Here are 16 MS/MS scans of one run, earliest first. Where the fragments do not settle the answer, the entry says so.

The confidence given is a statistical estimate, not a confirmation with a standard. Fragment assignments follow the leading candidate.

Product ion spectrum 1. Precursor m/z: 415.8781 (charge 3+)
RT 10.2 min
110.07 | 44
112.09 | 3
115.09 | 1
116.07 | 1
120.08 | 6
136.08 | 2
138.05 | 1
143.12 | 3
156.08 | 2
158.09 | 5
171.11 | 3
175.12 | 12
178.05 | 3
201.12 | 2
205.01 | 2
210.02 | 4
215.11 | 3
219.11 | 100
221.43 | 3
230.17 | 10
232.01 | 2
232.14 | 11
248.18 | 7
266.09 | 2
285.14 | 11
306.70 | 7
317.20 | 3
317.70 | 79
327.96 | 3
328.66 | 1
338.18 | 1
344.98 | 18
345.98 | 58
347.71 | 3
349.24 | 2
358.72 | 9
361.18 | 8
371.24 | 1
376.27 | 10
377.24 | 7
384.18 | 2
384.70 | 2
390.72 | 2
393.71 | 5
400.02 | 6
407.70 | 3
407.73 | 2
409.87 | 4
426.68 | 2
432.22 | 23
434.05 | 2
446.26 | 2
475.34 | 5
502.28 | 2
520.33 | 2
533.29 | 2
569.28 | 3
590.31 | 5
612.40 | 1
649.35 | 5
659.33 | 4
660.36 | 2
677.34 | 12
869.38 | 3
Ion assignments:
ion	m/z
immonium H	110.07
immonium R-NH3	112.09
immonium F	120.08
y1-NH3	158.09
y1	175.12
y2-NH3	215.11
whole tag	230.17
y2	232.14
y5++	285.14
y6++	328.66
a1	349.24
y3	361.18
b1	377.24
b6++	407.70
parent-H2O+++	409.87
y9-NH3++	426.68
y4	432.22
b2	446.26
b3	533.29
y5	569.28
b4	590.31
a5	649.35
b5-H2O	659.33
b5	677.34
y9	869.38
ID: [+229.1629]-FS[-18.0106]SGSHAEGR
ID confidence: possible, 60%
Other candidates: [+229.1629]-FSS[-18.0106]GSHAEGR (unlikely, 25%)
The peaks do not settle the modification site.
Protein match: Adenylyl-sulfate reductase subunit alpha (DQK91_00230, A0A6P1ZPA3)

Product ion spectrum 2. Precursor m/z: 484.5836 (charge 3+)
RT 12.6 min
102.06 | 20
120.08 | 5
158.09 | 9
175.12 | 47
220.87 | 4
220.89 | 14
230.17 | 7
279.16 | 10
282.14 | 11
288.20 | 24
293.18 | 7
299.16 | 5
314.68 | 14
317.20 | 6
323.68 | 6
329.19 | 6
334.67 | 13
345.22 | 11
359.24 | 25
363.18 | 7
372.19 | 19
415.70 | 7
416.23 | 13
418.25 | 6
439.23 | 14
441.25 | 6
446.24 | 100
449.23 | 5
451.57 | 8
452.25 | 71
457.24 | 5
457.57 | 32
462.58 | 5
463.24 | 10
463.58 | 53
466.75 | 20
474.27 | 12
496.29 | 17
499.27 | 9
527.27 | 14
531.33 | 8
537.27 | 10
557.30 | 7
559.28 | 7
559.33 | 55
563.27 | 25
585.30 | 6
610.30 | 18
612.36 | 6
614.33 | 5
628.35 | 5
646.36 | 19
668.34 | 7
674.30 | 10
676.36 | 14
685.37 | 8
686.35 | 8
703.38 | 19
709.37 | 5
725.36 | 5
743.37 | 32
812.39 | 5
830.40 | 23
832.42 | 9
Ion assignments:
ion	m/z
immonium E	102.06
y1-NH3	158.09
y1	175.12
whole tag	230.17
y2	288.20
b1	317.20
y3	359.24
a2	418.25
b2	446.24
a3	531.33
b3	559.33
b4-H2O	628.35
b4	646.36
b5-H2O	685.37
b5	703.38
b6	832.42
ID: [+229.1629]-SELSGEMEAIR with an M+1 precursor
ID confidence: probable, 90%
Other candidates: none in contention

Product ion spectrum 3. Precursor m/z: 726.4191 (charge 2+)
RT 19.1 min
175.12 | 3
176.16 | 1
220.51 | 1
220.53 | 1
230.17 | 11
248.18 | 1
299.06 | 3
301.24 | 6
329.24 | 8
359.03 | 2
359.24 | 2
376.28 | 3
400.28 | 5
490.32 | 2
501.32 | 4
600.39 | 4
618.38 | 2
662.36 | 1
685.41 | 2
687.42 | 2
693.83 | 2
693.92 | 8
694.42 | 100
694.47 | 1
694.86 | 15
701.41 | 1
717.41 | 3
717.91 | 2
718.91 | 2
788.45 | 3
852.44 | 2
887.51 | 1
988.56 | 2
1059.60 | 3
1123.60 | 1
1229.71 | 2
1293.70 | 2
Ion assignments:
ion	m/z
whole tag	230.17
a1	301.24
b1	329.24
y1	376.28
b2	400.28
y2	490.32
b3	501.32
b4	600.39
y4	618.38
b5	687.42
parent-CH4SO++	694.42
y5-CH4SO	701.41
parent-H2O++	717.41
parent-NH3++	717.91
y6-CH4SO	788.45
y6	852.44
y7-CH4SO	887.51
y8-CH4SO	988.56
y9-CH4SO	1059.60
y9	1123.60
ID: [+229.1629]-VATVSM[+15.9949]GANK[+229.1629]
ID confidence: confident, 99%
Other candidates: none in contention
Protein match: Pyruvate:ferredoxin oxidoreductase (nifJ, A0ABX6NC80)
Termini: one end was not made by the enzyme

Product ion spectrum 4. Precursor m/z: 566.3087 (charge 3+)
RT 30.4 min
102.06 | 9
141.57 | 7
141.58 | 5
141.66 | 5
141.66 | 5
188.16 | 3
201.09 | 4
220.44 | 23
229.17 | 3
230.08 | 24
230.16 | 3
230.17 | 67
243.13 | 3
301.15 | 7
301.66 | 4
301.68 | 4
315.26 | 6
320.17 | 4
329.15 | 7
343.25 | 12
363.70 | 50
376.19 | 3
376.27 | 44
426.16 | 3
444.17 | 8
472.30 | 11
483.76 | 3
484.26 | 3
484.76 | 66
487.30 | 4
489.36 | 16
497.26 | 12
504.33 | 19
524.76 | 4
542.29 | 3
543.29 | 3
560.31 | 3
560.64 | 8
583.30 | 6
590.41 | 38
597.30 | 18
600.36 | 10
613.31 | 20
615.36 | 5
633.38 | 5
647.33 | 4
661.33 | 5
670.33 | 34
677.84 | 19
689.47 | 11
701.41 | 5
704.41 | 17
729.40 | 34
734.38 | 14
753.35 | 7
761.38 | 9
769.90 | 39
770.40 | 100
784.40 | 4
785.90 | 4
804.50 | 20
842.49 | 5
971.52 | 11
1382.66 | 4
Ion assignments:
ion	m/z
immonium E	102.06
whole tag	230.17
a1	315.26
int(AEQ)	329.15
b1	343.25
y1	376.27
b2	472.30
y6++	484.76
y2-NH3	487.30
y2	504.33
parent-H2O+++	560.31
parent-NH3+++	560.64
b4	600.36
y9++	613.31
y3-H2O	615.36
y3	633.38
y10++	677.84
y4	704.41
b5	729.40
b6	842.49
ID: [+229.1629]-LEGAELEAEQK[+229.1629] plus a sodium ion in place of a proton (+21.982 Da), site not determined
ID confidence: probable, 90%
Other candidates: none in contention
Protein match: sulfate adenylyltransferase (sat, A0A6P1ZKR7)

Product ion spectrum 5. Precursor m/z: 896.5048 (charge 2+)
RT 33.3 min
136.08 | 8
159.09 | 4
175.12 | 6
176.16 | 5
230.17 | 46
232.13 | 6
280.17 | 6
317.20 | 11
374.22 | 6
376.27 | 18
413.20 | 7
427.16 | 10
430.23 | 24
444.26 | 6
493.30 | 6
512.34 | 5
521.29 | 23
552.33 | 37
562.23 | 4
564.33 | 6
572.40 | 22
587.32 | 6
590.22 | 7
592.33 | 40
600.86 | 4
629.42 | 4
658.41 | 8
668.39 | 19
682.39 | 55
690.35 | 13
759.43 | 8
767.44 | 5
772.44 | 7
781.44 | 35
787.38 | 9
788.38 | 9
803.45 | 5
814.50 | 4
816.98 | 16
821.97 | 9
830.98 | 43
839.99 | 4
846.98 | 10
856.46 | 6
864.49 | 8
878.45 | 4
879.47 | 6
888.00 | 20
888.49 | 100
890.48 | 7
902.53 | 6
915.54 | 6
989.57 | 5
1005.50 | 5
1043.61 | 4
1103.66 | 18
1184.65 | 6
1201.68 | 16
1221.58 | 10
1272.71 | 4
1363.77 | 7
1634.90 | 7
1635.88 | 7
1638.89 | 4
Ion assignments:
ion	m/z
whole tag	230.17
b1	317.20
y1	376.27
y4	658.41
b6	803.45
parent-NH3++	888.00
b7	890.48
y6	902.53
y7	989.57
ID: [+229.1629]-SASTNISPFPNAK[+229.1629]
ID confidence: possible, 50%
Other candidates: none in contention

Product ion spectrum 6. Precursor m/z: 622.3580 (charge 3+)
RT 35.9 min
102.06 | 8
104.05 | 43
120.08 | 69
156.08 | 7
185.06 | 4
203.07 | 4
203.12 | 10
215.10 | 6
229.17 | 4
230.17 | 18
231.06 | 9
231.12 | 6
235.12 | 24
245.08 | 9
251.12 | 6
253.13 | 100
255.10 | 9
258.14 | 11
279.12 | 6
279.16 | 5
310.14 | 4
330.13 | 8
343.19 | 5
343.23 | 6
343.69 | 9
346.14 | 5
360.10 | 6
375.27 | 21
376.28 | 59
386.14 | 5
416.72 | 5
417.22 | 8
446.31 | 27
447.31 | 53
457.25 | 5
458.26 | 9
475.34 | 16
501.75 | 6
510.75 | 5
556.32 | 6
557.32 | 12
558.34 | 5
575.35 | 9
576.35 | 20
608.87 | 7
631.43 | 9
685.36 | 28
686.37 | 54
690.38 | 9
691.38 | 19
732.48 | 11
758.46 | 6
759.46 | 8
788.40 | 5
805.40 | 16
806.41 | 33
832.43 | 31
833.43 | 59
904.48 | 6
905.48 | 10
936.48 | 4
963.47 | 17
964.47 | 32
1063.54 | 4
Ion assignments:
ion	m/z
immonium M	104.05
whole tag	230.17
y1	376.28
y2	475.34
y4	631.43
y5	732.48
ID: [+229.1629]-VASMSNNSITGVVK[+229.1629]
ID confidence: likely, 70%
Other candidates: none in contention

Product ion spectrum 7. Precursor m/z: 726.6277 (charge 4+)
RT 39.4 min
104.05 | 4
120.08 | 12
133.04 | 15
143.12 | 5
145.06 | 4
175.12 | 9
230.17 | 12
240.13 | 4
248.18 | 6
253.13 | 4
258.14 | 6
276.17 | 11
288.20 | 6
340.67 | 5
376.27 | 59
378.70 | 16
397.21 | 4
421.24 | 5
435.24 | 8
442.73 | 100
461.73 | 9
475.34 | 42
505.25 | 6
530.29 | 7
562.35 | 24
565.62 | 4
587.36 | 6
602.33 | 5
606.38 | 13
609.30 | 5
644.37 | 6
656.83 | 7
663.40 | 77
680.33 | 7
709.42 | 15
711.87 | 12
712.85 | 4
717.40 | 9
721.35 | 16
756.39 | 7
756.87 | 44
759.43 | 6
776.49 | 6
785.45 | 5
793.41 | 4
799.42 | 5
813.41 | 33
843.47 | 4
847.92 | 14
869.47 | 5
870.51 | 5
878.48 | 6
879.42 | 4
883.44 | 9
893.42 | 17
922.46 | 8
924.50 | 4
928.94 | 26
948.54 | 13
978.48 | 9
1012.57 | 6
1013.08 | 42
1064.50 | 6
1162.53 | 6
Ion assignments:
ion	m/z
immonium M	104.05
immonium C(cam)	133.04
whole tag	230.17
y1	376.27
y2	475.34
b4	602.33
y3	606.38
b10++	656.83
y4	663.40
b11++	721.35
b12++	756.87
y5	776.49
b13++	813.41
b6	843.47
b14++	893.42
b15++	928.94
y7	948.54
b16++	978.48
b18++	1064.50
ID: [+229.1629]-ATEAIQC[+57.0215]AHTEAIC[+57.0215]AVN[+0.9840]GIGMVK[+229.1629]
ID confidence: probable, 90%
Other candidates: none in contention
Protein match: ATP-dependent 6-phosphofructokinase (DQK91_12980, A0A6P1ZFX2)

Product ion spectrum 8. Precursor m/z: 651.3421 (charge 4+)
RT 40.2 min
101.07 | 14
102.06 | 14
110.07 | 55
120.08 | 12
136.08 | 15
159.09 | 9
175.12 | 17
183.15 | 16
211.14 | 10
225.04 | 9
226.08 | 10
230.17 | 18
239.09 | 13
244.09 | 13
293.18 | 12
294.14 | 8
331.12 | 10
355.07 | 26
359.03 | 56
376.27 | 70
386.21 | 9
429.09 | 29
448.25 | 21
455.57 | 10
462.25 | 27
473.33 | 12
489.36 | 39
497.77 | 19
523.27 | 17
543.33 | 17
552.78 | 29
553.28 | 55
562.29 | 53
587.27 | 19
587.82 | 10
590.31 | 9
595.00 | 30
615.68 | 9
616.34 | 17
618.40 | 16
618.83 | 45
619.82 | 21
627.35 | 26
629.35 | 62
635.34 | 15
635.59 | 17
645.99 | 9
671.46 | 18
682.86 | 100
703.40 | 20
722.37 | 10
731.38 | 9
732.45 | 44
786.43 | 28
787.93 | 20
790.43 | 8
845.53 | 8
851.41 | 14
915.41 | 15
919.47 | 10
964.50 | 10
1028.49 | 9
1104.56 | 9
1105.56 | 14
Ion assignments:
ion	m/z
immonium Q	101.07
immonium E	102.06
immonium H	110.07
immonium W	159.09
y1	175.12
whole tag	230.17
y4++	294.14
y3-CH4SO	386.21
b6++	462.25
b7++	497.77
y4-CH4SO	523.27
b3	543.33
b8-H2O++	553.28
b8++	562.29
y4	587.27
y10-CH4SO++	587.82
b9++	618.83
y10++	619.82
parent-CH4SO++++	635.34
parent-CH4SO++++ isotope	635.59
b10++	682.86
b5	786.43
b12++	787.93
y7-CH4SO	851.41
y7	915.41
y8-CH4SO	964.50
y8	1028.49
b8-H2O	1105.56
ID: [+229.1629]-AIEWGHAELQPLLQAQ[+0.9840]HQM[+15.9949]R
ID confidence: likely, 65%
Other candidates: [+229.1629]-AIEWGHAELQPLLQ[+0.9840]AQHQM[+15.9949]R (unlikely, 30%)
The peaks do not settle the modification site.
Protein match: Polyribonucleotide nucleotidyltransferase (pnp, A0ABX6NLN8)

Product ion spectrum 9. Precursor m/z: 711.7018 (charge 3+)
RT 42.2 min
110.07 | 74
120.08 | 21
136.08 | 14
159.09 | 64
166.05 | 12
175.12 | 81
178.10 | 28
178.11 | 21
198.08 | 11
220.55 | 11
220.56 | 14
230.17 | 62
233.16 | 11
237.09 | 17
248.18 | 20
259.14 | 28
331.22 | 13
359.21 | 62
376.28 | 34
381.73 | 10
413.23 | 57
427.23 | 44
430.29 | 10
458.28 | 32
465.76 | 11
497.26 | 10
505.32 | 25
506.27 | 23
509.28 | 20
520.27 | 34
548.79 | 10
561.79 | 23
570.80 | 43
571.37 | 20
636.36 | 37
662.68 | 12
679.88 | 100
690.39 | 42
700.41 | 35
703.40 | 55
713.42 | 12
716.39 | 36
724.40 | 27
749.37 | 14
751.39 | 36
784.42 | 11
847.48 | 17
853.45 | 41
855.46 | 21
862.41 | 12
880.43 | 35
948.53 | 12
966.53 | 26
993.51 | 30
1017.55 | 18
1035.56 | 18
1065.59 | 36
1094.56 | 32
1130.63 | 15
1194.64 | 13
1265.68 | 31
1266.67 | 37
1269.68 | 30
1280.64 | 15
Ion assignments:
ion	m/z
immonium H	110.07
immonium W	159.09
whole tag	230.17
y1	376.28
b5++	427.23
y6++	497.26
y2	505.32
b6++	520.27
b7-H2O++	561.79
b7++	570.80
y3	636.36
b4	716.39
b10++	749.37
y4	751.39
b5	853.45
y5	880.43
y6	993.51
y7	1094.56
y8	1280.64
ID: [+229.1629]-VLNC[+57.0215]HWTLEDMEK[+229.1629]
ID confidence: confident, 99%
Other candidates: none in contention
Protein match: Pyruvate:ferredoxin oxidoreductase (nifJ, A0ABX6NC80)
Termini: one end was not made by the enzyme

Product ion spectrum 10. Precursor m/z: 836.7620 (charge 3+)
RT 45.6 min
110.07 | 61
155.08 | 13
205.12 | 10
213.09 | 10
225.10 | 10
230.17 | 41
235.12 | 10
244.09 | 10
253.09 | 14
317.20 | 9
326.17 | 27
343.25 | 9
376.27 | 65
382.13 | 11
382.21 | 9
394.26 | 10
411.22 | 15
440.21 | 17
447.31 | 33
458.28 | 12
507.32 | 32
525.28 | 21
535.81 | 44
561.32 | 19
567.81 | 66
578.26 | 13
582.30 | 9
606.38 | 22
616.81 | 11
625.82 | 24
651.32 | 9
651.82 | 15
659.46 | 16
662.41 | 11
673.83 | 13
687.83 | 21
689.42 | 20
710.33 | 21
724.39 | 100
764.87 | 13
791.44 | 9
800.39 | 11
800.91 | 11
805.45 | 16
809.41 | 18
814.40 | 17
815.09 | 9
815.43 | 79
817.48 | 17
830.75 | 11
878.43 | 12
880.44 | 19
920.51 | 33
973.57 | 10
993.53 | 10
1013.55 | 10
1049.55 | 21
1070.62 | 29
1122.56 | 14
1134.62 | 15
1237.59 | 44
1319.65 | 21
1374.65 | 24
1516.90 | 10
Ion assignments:
ion	m/z
immonium H	110.07
whole tag	230.17
y1	376.27
int(EDH)	382.13
int(PGVQ)	382.21
y2	507.32
y8-CH4SO++	535.81
y8++	567.81
y3	606.38
b9++	687.83
y4-CH4SO	689.42
b3	710.33
b11++	764.87
b12++	814.40
parent-CH4SO+++	815.43
y5-CH4SO	817.48
parent-H2O+++	830.75
b13++	878.43
b5	880.44
y7-CH4SO	973.57
b6	993.53
y8-CH4SO	1070.62
b7	1122.56
y8	1134.62
b8	1237.59
b9	1374.65
ID: [+229.1629]-FW[+31.9898]DVALEDHPGVQM[+15.9949]VMK[+229.1629]
ID confidence: probable, 85%
Other candidates: none in contention
Protein match: sulfate adenylyltransferase (sat, A0A6P1ZKR7)

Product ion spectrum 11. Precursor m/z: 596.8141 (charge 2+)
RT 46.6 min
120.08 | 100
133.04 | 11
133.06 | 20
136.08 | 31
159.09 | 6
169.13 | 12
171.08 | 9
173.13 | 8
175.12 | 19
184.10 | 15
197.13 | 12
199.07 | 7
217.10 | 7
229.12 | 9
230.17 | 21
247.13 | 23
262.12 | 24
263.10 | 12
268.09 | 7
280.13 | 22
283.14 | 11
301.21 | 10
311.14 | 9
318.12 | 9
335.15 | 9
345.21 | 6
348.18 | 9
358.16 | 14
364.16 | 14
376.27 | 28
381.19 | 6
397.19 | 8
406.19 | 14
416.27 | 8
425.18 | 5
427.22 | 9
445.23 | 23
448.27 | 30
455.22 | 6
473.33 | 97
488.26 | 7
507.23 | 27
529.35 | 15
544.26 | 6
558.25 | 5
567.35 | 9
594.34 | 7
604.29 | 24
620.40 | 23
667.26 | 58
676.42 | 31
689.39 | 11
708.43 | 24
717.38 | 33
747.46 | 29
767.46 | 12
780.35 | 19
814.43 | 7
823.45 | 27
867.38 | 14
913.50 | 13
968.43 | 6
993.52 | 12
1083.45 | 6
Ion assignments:
ion	m/z
immonium F	120.08
y1	133.06
whole tag	230.17
y2-H2O	262.12
y2-NH3	263.10
y2	280.13
b3	604.29
a4	689.39
b4	717.38
b5	814.43
b6	913.50
ID: [+229.1629]-MENIPVFN
ID confidence: likely, 75%
Other candidates: none in contention

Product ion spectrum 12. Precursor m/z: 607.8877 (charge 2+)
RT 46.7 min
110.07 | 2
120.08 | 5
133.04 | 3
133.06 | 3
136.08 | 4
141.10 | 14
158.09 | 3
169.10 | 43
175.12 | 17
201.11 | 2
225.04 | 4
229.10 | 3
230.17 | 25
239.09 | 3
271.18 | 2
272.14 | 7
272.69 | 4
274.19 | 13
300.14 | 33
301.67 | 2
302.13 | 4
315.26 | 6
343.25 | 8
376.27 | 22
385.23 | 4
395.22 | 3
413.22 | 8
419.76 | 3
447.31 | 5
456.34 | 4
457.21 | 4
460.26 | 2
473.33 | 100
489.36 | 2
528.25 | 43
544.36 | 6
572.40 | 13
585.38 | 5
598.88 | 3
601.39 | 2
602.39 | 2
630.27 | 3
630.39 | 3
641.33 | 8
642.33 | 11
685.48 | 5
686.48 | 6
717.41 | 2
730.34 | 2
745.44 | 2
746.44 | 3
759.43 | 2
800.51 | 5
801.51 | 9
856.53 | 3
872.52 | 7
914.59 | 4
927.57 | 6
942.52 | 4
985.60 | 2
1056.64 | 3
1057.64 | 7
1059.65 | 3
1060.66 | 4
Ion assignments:
ion	m/z
y1-NH3	158.09
y1	175.12
whole tag	230.17
y2-NH3	271.18
a1	315.26
b1	343.25
b2	456.34
b3	585.38
parent-H2O++	598.88
y6	630.39
y7	759.43
b6	856.53
y8	872.52
b7	927.57
ID: [+229.1629]-ILELTGAIR
ID confidence: probable, 85%
Other candidates: none in contention
Protein match: Uncharacterized protein (E8L03_19445, A0ABX6NJX2)
Termini: one end was not made by the enzyme

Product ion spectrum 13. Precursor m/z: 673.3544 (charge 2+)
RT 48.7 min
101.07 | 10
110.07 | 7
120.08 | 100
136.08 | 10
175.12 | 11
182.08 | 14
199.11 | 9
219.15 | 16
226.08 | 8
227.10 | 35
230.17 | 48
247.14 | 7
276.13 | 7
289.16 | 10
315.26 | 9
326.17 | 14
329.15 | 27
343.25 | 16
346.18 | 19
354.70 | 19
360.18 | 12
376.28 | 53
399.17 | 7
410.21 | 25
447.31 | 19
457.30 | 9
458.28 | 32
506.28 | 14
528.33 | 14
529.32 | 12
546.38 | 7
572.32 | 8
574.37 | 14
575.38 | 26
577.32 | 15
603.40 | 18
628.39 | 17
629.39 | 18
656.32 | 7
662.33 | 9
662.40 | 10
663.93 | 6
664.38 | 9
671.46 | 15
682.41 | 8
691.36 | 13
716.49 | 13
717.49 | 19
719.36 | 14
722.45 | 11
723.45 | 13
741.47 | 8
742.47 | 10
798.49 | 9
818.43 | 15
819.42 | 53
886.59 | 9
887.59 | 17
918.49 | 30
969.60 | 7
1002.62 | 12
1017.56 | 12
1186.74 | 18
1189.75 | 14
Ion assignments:
ion	m/z
immonium Q	101.07
immonium F	120.08
immonium Y	136.08
y1	182.08
whole tag	230.17
y2	329.15
b2	506.28
b3	577.32
b4	691.36
b5	819.42
b6	918.49
b7	1017.56
ID: [+229.1629]-EFANQVVFY
ID confidence: confident, 99%
Other candidates: none in contention
Protein match: Large ribosomal subunit protein uL23 (rplW, A0A6P1ZCS1)
Termini: one end was not made by the enzyme

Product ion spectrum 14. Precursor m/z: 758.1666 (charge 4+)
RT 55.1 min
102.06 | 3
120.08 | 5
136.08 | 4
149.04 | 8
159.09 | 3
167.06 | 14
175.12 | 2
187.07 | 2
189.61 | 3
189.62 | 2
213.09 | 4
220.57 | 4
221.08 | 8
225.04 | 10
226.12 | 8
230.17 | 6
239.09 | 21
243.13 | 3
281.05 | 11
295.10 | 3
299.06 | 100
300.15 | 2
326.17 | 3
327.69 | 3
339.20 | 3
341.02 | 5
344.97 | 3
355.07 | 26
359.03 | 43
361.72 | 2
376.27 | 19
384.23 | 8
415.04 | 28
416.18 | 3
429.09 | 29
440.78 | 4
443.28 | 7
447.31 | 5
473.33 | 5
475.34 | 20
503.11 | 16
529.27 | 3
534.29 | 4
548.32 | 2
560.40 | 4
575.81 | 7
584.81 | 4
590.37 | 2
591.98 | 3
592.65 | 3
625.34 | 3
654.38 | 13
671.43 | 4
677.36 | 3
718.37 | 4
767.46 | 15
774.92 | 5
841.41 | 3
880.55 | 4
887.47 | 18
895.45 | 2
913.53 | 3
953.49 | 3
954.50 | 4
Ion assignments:
ion	m/z
immonium E	102.06
immonium Y	136.08
whole tag	230.17
y1	376.27
b2	443.28
y2	447.31
y3	560.40
b4	654.38
y4-H2O	671.43
b5	767.46
b6	880.55
y6	913.53
ID: [+229.1629]-NVPNLLETEPQLYVEM[+15.9949]SHELAK[+229.1629] with an M+1 precursor
ID confidence: likely, 70%
Other candidates: [+229.1629]-NVPNLLETEP[+15.9949]QLYVEMSHELAK[+229.1629] with an M+1 precursor (unlikely, 20%)
The peaks do not settle the modification site.
Protein match: Formate dehydrogenase-N subunit alpha (fdnG, A0ABX6NIA5)

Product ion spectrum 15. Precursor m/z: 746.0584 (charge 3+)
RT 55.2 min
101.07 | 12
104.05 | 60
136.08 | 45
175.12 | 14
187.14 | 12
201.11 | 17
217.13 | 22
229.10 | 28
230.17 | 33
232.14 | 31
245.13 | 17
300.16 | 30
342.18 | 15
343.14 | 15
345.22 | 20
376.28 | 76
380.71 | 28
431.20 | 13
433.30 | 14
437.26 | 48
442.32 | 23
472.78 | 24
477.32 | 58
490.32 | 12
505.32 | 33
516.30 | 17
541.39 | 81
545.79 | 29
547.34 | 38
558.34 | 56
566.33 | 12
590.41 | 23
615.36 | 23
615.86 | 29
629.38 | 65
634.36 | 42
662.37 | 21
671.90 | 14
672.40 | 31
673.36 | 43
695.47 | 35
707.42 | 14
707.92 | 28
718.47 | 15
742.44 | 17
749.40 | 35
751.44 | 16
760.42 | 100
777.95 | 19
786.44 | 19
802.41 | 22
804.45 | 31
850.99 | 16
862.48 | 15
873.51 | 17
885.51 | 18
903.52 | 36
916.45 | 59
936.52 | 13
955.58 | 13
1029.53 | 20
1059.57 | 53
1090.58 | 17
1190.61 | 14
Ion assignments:
ion	m/z
immonium M	104.05
y1	175.12
whole tag	230.17
y2	232.14
int(LAD)	300.16
y3	345.22
int(MLAD)	431.20
b3	516.30
y6	558.34
b4	629.38
y7	673.36
b5	760.42
y8	802.41
b6	873.51
y9	916.45
y10	1029.53
b8	1059.57
ID: [+229.1629]-NTALMLADM[+15.9949]INEN[+0.9840]GGVLGR with an M+1 precursor
ID confidence: probable, 90%
Other candidates: none in contention

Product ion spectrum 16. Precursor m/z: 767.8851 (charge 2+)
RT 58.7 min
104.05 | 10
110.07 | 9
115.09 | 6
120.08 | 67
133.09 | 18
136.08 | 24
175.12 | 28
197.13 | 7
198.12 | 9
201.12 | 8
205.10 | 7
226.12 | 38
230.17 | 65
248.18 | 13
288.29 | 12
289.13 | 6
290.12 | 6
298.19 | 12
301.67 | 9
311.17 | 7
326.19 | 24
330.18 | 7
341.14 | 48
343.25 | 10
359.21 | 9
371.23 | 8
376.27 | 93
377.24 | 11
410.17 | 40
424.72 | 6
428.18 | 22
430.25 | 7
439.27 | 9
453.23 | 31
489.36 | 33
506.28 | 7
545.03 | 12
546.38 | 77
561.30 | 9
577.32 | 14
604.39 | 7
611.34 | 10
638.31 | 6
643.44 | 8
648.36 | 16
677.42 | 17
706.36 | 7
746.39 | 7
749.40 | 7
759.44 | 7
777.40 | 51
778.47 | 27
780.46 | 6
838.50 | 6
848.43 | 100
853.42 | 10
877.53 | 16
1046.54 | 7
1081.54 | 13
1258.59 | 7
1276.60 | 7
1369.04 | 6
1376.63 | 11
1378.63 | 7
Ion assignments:
ion	m/z
immonium M	104.05
immonium F	120.08
y1	175.12
whole tag	230.17
y2-NH3	289.13
b1	377.24
y3	453.23
b2	506.28
b3	577.32
b4	706.36
b5	853.42
b7	1081.54
ID: [+229.1629]-FEAEFLDFMR with an M+1 precursor
ID confidence: probable, 85%
Other candidates: none in contention
Protein match: ATP synthase subunit alpha (atpA, A0A6P1ZNI9)

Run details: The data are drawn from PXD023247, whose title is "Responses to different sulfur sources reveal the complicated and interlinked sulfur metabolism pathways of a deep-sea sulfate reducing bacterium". Organism: Oceanidesulfovibrio marinus. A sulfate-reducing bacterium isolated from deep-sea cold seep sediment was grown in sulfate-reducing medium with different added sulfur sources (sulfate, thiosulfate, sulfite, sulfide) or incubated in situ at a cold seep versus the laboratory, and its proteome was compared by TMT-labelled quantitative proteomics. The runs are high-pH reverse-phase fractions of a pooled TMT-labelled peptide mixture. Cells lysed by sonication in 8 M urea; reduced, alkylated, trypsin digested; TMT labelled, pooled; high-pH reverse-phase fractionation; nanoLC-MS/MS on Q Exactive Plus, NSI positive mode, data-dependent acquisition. Experimental condition: run type: fraction series; strain: CS1; material: cells. Protease used: trypsin. Acquired on Q Exactive Plus with HCD.